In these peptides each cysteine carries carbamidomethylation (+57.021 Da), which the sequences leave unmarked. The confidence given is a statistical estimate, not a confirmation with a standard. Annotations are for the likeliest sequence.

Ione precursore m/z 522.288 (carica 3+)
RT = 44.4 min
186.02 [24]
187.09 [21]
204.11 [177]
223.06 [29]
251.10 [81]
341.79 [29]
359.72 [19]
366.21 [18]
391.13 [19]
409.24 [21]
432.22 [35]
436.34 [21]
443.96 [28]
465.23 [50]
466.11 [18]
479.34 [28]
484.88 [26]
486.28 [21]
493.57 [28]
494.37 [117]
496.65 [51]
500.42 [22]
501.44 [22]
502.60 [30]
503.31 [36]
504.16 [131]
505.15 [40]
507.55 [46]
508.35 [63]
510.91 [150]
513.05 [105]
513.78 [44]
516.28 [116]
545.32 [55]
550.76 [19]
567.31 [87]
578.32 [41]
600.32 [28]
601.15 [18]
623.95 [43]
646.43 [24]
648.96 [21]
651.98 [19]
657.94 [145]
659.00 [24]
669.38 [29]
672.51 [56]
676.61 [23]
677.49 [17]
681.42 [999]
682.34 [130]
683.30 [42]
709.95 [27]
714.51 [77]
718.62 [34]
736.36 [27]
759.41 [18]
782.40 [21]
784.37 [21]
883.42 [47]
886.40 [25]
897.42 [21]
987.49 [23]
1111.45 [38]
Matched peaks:
204.11: y2+ +GK
432.22: y4+ +LD
545.32: y5+ +L
682.34: y6+ +H
886.40: y8+ +GF
443.96: y8++
987.49: y9+ +T
494.37: y9++
600.32: y11++ +VL
657.94: y12++ +D
714.51: y13++ +L
251.10: b2+ +HL
366.21: b3+ +D
465.23: b4+ +V
578.32: b5+ +L
736.36: b7+ +TG
883.42: b8+ +F
510.91: b9++ +H
567.31: b10++ +L
623.95: b11++ +L
681.42: b12++ +D
709.95: b13++ +G
223.06: a2+
516.28: prec-H2O+++
466.11: b4+ isotope
683.30: y6+ isotope
Best match: HLDVLTGFHLLDGK - 99%
PTMs: none; Elemental formula: C72H113N19O20; Calculated monoisotopic mass: 1563.8409 Da; Bonds covered: 13 of 13; Observed mass: 1563.842 Da

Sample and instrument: Mass spectrometer: Orbitrap Fusion ETD. Fragmentation method: CID. Fragment masses are of low resolution, good to about 0.5 m/z. No biological sample was used; the peptides were synthesised.